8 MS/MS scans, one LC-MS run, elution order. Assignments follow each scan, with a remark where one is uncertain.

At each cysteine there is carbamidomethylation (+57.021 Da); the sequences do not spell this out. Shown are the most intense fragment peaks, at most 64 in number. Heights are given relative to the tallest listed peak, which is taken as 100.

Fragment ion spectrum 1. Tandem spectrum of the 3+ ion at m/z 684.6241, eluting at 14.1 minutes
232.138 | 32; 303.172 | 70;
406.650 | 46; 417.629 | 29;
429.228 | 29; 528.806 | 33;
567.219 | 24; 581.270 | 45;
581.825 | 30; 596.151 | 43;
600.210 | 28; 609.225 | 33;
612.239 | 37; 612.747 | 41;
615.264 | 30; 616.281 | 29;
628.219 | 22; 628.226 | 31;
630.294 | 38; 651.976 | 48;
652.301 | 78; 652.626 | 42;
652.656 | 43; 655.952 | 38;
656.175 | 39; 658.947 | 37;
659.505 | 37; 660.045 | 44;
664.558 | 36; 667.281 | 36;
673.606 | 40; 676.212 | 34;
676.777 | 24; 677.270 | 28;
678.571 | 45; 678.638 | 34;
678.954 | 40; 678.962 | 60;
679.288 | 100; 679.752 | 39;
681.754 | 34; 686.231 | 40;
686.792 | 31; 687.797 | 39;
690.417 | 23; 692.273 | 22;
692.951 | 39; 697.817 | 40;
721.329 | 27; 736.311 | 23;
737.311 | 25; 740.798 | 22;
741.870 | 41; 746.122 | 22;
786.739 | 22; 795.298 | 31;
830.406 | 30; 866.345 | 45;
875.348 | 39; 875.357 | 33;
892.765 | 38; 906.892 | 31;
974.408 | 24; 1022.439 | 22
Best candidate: SGGQVRDEY[Phospho]RQDYDAGR - 0.90
Fragment matches:
| m/z | ion |
|---|---|
| 303.172 | y_3 |
| 651.976 | parent-H3PO4+++ |
| 581.270 | y_5 |
| 866.345 | b_14-H2O++ |
| 678.954 | parent-NH3+++ |
| 875.348 | b_14++ |
| 612.239 | y_9++ |
| 232.138 | y_2 |
| 676.777 | y_10++ |
| 974.408 | y_16-NH3++ |
| 736.311 | b_12++ |

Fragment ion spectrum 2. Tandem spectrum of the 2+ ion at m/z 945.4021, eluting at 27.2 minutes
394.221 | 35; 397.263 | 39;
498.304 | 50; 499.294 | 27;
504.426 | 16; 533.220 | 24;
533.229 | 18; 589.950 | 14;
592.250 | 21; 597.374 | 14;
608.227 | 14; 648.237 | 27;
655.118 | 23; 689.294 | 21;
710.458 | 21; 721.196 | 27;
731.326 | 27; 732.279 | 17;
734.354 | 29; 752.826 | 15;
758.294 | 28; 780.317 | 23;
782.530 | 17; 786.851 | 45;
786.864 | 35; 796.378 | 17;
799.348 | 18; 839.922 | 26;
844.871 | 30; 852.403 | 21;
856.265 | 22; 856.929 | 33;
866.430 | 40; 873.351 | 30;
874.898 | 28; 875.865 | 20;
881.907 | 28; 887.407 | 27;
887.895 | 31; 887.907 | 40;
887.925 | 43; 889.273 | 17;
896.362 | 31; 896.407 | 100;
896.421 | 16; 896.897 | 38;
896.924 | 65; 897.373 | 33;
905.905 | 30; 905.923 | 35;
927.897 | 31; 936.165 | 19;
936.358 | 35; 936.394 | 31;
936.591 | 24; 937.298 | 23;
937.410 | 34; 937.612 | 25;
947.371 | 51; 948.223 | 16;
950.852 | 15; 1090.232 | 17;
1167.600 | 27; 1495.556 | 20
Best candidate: SDDSKS[Phospho]S[Phospho]SPELVTHLK - 0.30 or SDDSKS[Phospho]SS[Phospho]PELVTHLK - 0.20 or SDDSKSS[Phospho]S[Phospho]PELVTHLK - 0.15 or S[Phospho]DDSKSSS[Phospho]PELVTHLK - 0.05 or other - 0.30
Too few site-determining ions to place the modification firmly.
Fragment matches, taking the likeliest candidate:
| m/z | ion |
|---|---|
| 896.407 | parent-H3PO4++ |
| 498.304 | y_4 |
| 786.851 | y_13++ |
| 936.394 | parent-H2O++ |
| 533.220 | b_5 |
| 856.265 | b_8-H3PO4 |
| 710.458 | y_6 |
| 597.374 | y_5 |

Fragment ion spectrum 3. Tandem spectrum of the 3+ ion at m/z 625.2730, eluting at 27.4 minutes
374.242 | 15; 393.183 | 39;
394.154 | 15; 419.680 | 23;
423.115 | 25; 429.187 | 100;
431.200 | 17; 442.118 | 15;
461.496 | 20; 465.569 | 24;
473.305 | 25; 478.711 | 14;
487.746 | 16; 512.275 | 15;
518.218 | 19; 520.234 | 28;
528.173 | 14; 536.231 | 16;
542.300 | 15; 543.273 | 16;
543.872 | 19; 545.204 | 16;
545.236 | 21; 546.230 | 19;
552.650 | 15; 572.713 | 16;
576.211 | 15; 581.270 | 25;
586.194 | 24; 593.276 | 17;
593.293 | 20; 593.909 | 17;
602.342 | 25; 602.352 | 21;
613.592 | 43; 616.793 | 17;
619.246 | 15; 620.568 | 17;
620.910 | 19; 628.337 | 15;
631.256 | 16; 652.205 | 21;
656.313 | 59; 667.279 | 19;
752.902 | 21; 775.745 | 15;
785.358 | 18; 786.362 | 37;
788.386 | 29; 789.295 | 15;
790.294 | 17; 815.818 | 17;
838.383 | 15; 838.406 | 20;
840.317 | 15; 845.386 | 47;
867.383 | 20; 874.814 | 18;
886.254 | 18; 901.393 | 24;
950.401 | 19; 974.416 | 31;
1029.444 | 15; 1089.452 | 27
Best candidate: HQYINEDEY[Phospho]EVNLK - 0.99
Fragment matches:
| m/z | ion |
|---|---|
| 429.187 | b_3 |
| 656.313 | b_5 |
| 845.386 | y_6 |
| 393.183 | b_6++ |
| 974.416 | y_7 |
| 1089.452 | y_8 |
| 473.305 | y_4 |
| 586.194 | internal-Y[Phospho]EVN |
| 545.236 | y_8++ |
| 602.352 | y_5 |
| 785.358 | b_6 |
| 536.231 | y_8-H2O++ |
| 374.242 | y_3 |
| 1029.444 | b_8 |
| 478.711 | y_7-H2O++ |

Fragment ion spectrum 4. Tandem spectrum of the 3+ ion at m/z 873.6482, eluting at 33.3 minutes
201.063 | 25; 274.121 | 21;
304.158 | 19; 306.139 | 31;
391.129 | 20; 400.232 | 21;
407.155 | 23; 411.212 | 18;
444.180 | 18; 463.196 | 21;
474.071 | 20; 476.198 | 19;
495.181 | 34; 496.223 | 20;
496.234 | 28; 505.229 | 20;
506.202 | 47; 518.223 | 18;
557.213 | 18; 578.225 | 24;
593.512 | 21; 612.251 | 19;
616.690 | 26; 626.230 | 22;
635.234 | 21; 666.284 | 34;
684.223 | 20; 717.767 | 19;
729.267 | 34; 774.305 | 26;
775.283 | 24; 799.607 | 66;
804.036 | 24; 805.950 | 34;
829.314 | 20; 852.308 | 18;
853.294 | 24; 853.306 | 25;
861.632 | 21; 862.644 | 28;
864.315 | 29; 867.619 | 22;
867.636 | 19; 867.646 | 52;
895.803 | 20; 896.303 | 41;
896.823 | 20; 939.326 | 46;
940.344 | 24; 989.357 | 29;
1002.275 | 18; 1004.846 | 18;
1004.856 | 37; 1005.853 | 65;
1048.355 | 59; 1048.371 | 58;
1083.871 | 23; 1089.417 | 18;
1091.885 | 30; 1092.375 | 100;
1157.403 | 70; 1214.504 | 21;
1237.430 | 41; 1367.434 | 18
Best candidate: FGTMSSMSGADDTVY[Phospho]MEY[Phospho]HSSR - 0.90
Fragment matches:
| m/z | ion |
|---|---|
| 1157.403 | y_19++ |
| 1048.355 | y_17++ |
| 867.646 | parent-H2O+++ |
| 506.202 | b_5-H2O |
| 939.326 | y_15++ |
| 896.303 | y_14++ iso1 |
| 729.267 | y_5 |
| 495.181 | y_7++ |
| 306.139 | b_3 |
| 1091.885 | y_18++ |
| 989.357 | y_7 |
| 616.690 | y_8++ |
| 407.155 | internal-TMSS |
| 829.314 | b_8 |
| 895.803 | y_14++ |
| 1004.846 | y_16++ |

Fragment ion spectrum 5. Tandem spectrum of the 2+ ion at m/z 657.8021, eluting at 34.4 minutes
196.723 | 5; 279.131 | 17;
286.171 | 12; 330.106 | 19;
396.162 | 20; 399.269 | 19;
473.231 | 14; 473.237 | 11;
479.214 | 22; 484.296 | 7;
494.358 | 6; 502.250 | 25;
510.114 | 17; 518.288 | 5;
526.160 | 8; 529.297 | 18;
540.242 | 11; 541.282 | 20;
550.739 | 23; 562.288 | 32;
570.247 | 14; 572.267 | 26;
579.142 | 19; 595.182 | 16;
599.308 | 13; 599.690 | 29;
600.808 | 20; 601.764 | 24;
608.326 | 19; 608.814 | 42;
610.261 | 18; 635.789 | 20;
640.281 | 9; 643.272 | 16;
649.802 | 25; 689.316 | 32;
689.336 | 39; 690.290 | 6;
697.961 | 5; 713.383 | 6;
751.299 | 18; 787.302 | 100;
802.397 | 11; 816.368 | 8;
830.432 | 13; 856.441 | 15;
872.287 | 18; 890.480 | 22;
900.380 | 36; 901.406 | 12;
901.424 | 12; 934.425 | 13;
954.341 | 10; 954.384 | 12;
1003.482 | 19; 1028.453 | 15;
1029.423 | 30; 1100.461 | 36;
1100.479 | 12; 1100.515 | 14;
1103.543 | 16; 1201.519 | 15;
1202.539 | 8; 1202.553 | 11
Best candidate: ITAEIFS[Phospho]PNDK - 0.99
Fragment matches:
| m/z | ion |
|---|---|
| 787.302 | y_6 |
| 608.814 | parent-H3PO4++ |
| 900.380 | y_7 |
| 1100.461 | y_9 |
| 689.316 | y_6-H3PO4 |
| 1029.423 | y_8 |
| 550.739 | y_9++ |
| 1103.543 | y_10-H3PO4 |
| 1201.519 | y_10 |
| 286.171 | b_3 |
| 802.397 | y_7-H3PO4 |
| 473.237 | y_4 |

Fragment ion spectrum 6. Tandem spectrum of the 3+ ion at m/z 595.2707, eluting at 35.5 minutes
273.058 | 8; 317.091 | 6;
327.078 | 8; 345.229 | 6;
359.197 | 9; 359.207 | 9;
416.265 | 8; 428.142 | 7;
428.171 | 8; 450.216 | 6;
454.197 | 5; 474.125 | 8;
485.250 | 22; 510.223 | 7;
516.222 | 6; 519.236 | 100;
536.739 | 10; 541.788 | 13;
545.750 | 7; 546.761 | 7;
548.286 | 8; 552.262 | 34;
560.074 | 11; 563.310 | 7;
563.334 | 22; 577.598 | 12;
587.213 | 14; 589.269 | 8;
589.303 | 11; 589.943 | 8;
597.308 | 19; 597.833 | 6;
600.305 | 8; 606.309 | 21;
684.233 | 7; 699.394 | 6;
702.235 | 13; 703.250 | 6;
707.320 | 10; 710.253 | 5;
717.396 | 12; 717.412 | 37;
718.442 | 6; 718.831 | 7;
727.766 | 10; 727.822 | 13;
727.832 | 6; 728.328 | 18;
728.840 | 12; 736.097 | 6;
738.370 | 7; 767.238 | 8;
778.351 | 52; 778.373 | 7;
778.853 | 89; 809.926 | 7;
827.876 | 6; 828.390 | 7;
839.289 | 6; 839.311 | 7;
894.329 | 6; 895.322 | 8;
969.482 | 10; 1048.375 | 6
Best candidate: EVTY[Phospho]ELDHPGFQIR - 0.99
Fragment matches:
| m/z | ion |
|---|---|
| 519.236 | y_12+++ |
| 778.853 | y_12++ iso1 |
| 778.351 | y_12++ |
| 717.412 | y_6 |
| 552.262 | y_13+++ |
| 485.250 | y_8++ |
| 563.334 | y_4 |
| 606.309 | y_10++ |
| 597.308 | y_10-H2O++ |
| 728.328 | y_11++ iso1 |
| 587.213 | internal-TY[Phospho]EL |
| 702.235 | b_5 |
| 727.822 | y_11++ |
| 541.788 | y_9++ |
| 969.482 | y_8 |
| 359.207 | y_6++ |
| 474.125 | internal-TY[Phospho]E |
| 589.269 | parent-H2O+++ |
| 416.265 | y_3 |
| 684.233 | b_5-H2O |
| 718.831 | y_11-H2O++ |
| 827.876 | y_13++ |

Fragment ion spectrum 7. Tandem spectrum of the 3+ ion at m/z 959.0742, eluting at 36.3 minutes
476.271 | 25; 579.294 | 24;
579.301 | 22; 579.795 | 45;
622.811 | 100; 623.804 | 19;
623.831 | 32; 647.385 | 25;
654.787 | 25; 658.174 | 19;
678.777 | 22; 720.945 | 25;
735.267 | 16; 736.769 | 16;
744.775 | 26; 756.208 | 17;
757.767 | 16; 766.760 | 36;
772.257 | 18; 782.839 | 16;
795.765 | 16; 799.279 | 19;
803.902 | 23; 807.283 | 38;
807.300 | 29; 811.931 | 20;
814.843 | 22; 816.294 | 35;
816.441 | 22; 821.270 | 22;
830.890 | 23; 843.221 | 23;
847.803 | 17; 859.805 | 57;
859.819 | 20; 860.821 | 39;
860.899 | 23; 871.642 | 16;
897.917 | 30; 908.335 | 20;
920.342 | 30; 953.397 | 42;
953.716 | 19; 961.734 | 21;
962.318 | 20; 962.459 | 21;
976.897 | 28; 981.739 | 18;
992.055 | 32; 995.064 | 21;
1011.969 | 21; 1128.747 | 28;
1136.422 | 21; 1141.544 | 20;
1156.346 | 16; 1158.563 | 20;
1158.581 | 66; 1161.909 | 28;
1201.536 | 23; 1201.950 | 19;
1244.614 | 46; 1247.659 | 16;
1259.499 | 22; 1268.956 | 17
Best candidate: DSGQWHY[Phospho]FDDNSVSPVNENQIESK - 0.90
Fragment matches:
| m/z | ion |
|---|---|
| 622.811 | y_11++ |
| 859.805 | b_14++ |
| 1244.614 | y_11 |
| 953.397 | parent-NH3+++ |
| 807.283 | b_13-H2O++ |
| 766.760 | b_12++ |
| 816.294 | b_13++ |
| 476.271 | y_4 |
| 579.294 | y_10++ |
| 908.335 | b_15++ |

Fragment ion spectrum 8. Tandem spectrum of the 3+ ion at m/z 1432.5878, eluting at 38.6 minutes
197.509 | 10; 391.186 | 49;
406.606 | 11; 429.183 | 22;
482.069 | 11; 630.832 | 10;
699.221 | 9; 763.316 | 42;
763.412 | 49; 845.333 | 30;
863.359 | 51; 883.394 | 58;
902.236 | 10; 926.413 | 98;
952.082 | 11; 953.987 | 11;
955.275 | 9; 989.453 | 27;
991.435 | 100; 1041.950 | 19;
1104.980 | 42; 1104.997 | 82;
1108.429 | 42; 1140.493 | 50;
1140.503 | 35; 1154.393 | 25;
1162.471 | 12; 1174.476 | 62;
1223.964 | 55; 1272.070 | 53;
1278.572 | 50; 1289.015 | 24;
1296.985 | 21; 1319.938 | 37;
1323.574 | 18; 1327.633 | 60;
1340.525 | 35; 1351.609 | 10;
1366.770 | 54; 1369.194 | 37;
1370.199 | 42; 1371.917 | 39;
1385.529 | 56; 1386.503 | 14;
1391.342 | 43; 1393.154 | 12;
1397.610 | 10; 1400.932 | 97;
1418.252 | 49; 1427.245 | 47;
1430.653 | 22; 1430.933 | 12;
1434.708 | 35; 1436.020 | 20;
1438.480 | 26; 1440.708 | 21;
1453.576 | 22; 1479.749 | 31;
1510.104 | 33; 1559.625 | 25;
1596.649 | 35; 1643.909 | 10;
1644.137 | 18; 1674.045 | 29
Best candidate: LSSSEETESTQCCPGS[Phospho]PVAQTESPCDLSSIVEEENTDR - 0.40 or LSSSEETESTQCCPGSPVAQTES[Phospho]PCDLSSIVEEENTDR - 0.05 or other - 0.55
Too few site-determining ions to place the modification firmly.
Fragment matches, taking the likeliest candidate:
| m/z | ion |
|---|---|
| 991.435 | y_8 |
| 863.359 | b_8 |
| 1278.572 | y_11 |
| 391.186 | y_3 |
| 763.316 | y_6 |
| 1104.980 | y_19++ |
| 1140.503 | y_20++ |
| 1162.471 | b_11-NH3 |

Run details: Sampled organism(s): Homo sapiens. Recorded for this sample: strain: HEK293T; material: cell lysate; extract: TiO2 phosphopeptide enrichment. Digest: trypsin.